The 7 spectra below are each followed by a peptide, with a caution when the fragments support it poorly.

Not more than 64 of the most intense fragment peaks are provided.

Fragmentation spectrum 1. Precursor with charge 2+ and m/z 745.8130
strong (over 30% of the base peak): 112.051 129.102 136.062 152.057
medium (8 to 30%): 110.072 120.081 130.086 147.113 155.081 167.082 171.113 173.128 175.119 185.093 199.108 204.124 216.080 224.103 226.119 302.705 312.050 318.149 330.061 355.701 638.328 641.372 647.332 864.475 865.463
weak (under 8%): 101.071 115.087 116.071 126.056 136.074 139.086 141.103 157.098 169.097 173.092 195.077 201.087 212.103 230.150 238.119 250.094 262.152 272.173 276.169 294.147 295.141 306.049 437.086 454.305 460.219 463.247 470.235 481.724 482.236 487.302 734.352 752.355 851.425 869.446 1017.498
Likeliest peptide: EASS(ph)PSVYTPESR via the M+1 peak
Certainty: less likely
Also possible: EAS(ph)SPSVYTPESR via the M+1 peak, less likely
Positional isomers that this scan does not fully resolve.
Neutral mass: 1489.611 Da (M+1 peak)
Assignments, assuming the first: y1 (175.119), y2 (262.152), y6 (752.355), y7 (851.425), b2 (201.087), y4-H2O (470.235), y6-H2O (734.352), y9-H2O (1017.498), a2 (173.092), immonium Y (136.074)

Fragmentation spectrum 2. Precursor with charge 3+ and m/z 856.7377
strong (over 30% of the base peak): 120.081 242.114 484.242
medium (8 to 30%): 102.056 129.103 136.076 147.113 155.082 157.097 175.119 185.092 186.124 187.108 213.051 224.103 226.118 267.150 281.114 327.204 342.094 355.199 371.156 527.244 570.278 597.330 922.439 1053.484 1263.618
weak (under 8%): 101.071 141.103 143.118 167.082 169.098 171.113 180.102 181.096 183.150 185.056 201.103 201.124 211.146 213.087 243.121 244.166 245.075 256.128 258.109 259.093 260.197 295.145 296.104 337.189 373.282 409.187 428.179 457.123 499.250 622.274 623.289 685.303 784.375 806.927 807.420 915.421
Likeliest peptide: SPGLPDTNVKQS(ph)PIMPTQGYSNR via the M+1 peak
Certainty: highly likely
Formula: C106H172N31O39PS; Neutral mass: 2567.191 Da (M+1 peak); Stretches of unproven order: S1-P2, P5-S12, P13-I14, P16-N22
Assignments: y1 (175.119), y8 (922.439), y9 (1053.484), y9 2+ (527.244), y11 (1263.618), b2 (185.092), b3 (242.114), b4 (355.199), b2-H2O (167.082), b3-H2O (224.103), b4-H2O (337.189), a2 (157.097), a4 (327.204), int PDTN (428.179), immonium Q (101.071), immonium Y (136.076)

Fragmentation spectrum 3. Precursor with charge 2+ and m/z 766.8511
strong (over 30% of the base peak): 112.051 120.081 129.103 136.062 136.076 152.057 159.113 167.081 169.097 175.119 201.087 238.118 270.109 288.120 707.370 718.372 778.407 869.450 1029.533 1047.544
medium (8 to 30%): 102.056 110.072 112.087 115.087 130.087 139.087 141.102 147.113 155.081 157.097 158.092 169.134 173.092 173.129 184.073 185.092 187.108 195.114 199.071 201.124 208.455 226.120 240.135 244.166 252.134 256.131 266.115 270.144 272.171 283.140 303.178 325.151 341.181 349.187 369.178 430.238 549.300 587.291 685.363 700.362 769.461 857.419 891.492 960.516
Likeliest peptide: AESVSS(ph)IAGTTVSSR via the M+1 peak
Certainty: highly likely
Also possible: AESVS(ph)SIAGTTVSSR via the M+1 peak, less likely
Positional isomers that this scan does not fully resolve.
Formula: C58H103N18O28P; Neutral mass: 1531.688 Da (M+1 peak); Stretches of unproven order: A1-E2, V4-S6, G9-T10, T11-V12
Assignments, assuming the first: y1 (175.119), y3 (349.187), y5 (549.300), y7 (707.370), y8 (778.407), y9 (891.492), b2 (201.087), b3 (288.120), y1-NH3 (158.092), y4-H2O (430.238), y10-H3PO4 (960.516), y11-H3PO4 (1047.544), b3-H2O (270.109), b4-H2O (369.178), a2 (173.092), immonium E (102.056), immonium R-NH3 (112.087)

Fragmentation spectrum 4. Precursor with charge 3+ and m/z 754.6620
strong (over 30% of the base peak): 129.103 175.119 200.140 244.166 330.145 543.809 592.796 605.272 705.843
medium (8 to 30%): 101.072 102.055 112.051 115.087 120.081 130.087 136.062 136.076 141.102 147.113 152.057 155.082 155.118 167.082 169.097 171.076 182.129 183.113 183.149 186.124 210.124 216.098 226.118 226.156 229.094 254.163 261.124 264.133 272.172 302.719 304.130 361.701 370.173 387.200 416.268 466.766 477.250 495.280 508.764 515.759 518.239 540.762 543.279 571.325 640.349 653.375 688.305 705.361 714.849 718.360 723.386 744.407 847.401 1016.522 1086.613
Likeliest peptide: QSSTSLS(ph)PTTSQEELSMPDR via the M+1 peak
Certainty: less likely
Also possible: QSSTS(ph)LSPTTSQEELSMPDR via the M+1 peak, less likely; QSS(ph)TSLSPTTSQEELSMPDR via the M+1 peak, less likely; QSSTSLSPTTS(ph)QEELSMPDR via the M+1 peak, less likely
Positional isomers that this scan does not fully resolve.
Neutral mass: 2260.964 Da (M+1 peak)
Assignments, assuming the first: y1 (175.119), y3 (387.200), y4 (518.239), y5 (605.272), y6 (718.360), y7 (847.401), b2 (216.098), y3-NH3 (370.173), y12-H2O 2+ (688.305), a1 (101.072), immonium E (102.055)

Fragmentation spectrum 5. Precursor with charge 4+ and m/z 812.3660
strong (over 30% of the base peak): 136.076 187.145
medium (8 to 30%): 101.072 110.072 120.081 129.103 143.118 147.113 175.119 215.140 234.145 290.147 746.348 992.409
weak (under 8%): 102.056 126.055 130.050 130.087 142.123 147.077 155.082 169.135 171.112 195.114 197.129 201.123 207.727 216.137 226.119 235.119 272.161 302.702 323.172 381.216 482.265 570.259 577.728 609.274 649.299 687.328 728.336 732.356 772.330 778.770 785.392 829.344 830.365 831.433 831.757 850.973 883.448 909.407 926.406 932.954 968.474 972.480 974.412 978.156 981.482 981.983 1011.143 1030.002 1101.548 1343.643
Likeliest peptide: GYPHSASEYPPPPQVQS(ph)PSLHYPPFDDR via the M+1 peak
Certainty: highly likely
Formula: C145H202N37O47P; Neutral mass: 3245.435 Da (M+1 peak); Stretches of unproven order: G1-E8, P10-S17, P18-H21, P24-D26
Assignments: y1 (175.119), y2 (290.147), y5 (649.299), y6 (746.348), y7 (909.407), y11 (1343.643), b8 (829.344), b9 (992.409), y6-H2O (728.336), y16-H3PO4 2+ (932.954), y17-H3PO4 2+ (981.482), y18-H3PO4 2+ (1030.002), b9-H2O (974.412), int PPQ (323.172), immonium Q (101.072), immonium E (102.056), immonium H (110.072), immonium F (120.081), immonium Y (136.076), y17-H3PO4 2+ isotope (981.983)

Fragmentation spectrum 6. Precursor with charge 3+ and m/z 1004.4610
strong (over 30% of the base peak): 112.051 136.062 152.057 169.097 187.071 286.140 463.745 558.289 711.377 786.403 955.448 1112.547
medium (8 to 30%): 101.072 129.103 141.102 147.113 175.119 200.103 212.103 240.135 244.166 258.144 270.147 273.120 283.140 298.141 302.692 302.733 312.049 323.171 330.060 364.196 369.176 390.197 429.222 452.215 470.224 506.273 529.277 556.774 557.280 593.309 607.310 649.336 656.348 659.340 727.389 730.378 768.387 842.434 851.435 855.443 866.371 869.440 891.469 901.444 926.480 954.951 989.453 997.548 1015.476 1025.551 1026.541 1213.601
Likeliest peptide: RNSAQVAQAVSNASAAQTNSST(ph)PTQDTPK via the M+1 peak
Certainty: less likely
Also possible: RNSAQVAQAVSNASAAQTNSSTPTQDT(ph)PK via the M+1 peak, less likely; RNSAQVAQAVSNASAAQTN(deam)SS(ph)TPTQDTPK, less likely; RNSAQVAQAVSNASAAQTNSSTPT(ph)QDTPK via the M+1 peak, less likely
Neutral mass: 3010.361 Da (M+1 peak)
Assignments, assuming the first: y1 (147.113), y2 (244.166), y7 (786.403), b4 (429.222), b5 (557.280), b6 (656.348), b7 (727.389), b7 2+ (364.196), b8 (855.443), b9 (926.480), b9 2+ (463.745), b10 (1025.551), b13 2+ (649.336), y1-H2O (129.103), y5-NH3 2+ (286.140), y7-H2O (768.387), y8-H3PO4 (869.440), b23-H3PO4 2+ (1112.547), int AVS-H2O (240.135), int AVS (258.144), int NSA (273.120), immonium Q (101.072)

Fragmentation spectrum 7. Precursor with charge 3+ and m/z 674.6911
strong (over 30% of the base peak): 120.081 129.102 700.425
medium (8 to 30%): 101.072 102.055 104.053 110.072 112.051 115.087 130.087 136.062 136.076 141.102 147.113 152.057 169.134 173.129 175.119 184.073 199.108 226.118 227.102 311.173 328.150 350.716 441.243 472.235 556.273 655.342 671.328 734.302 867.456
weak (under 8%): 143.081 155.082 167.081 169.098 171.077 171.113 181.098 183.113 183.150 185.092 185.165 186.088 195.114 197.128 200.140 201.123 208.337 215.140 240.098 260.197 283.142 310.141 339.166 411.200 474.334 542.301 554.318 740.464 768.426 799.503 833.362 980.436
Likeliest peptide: S(ph)TSVPTKNDVLVPETLLK via the M+1 peak
Certainty: about even
Also possible: ST(ph)SVPTKNDVLVPETLLK via the M+1 peak, less likely; STS(ph)VPTKNDVLVPETLLK via the M+1 peak, less likely; STSVPT(ph)KNDVLVPETLLK via the M+1 peak, less likely
Positional isomers that this scan does not fully resolve.
Neutral mass: 2021.051 Da (M+1 peak)
Assignments, assuming the first: y1 (147.113), y2 (260.197), y4 (474.334), y6 (700.425), y6 2+ (350.716), y1-H2O (129.102), y1-NH3 (130.087), b2-H3PO4 (171.077), immonium E (102.055)

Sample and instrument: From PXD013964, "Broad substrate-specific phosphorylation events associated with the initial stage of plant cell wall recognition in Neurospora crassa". The biological material was derived from Neurospora crassa. The proteins had been digested by trypsin. MS used: Q Exactive.